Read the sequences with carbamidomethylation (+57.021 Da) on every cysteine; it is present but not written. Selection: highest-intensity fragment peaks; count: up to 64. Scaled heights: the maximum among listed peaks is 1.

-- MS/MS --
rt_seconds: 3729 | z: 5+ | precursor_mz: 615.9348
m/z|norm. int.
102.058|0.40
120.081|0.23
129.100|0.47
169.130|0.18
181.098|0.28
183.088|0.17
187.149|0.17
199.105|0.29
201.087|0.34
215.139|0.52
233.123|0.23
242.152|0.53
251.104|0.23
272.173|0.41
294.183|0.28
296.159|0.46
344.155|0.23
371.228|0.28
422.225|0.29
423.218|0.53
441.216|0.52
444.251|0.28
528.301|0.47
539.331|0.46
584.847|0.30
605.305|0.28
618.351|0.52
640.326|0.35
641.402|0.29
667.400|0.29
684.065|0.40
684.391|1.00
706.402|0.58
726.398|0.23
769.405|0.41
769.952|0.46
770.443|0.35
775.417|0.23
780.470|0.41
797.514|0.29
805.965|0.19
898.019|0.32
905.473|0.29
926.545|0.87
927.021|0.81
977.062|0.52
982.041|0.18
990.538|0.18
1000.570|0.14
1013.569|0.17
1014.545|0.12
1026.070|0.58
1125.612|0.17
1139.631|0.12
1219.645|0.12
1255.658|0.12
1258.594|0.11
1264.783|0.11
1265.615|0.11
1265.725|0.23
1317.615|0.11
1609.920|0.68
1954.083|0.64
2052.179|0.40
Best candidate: EAIQPTLEGSPTGGQAKEILEELQKRPR (0.90)
Molecular formula: C132H223N39O45; Precursor mass error: +0.5 ppm; Share of listed intensity explained: 34%; Bonds covered: 12 of 27; From protein: Uncharacterized LOC109058446 (apoa2, A0A8C2GIT7); Organism: Cyprinus carpio; Order not shown by the fragments: E1-A2, I3-T6, L7-S10, T12-G13, G14-Q15, K17-I19, L23-R26, P27-R28
Fragment matches: 201.087 -> b2, 272.173 -> y2, 296.159 -> b3-H2O, 344.155 -> int. TGGQ, 371.228 -> int. KEI, 528.301 -> y8^2+, 539.331 -> y4-NH3, 584.847 -> y9^2+, 640.326 -> b6, 667.400 -> y5-NH3, 684.065 -> y18^3+, 769.952 -> y12^2+, 780.470 -> y6-NH3, 797.514 -> y6, 898.019 -> y15^2+, 926.545 -> y7, 977.062 -> y17^2+, 1609.920 -> y13

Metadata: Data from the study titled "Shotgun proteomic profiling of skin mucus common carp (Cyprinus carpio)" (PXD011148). The biological source of the sample is Cyprinus carpio. Digestion enzyme: trypsin. Mass spectrometer: TripleTOF 5600.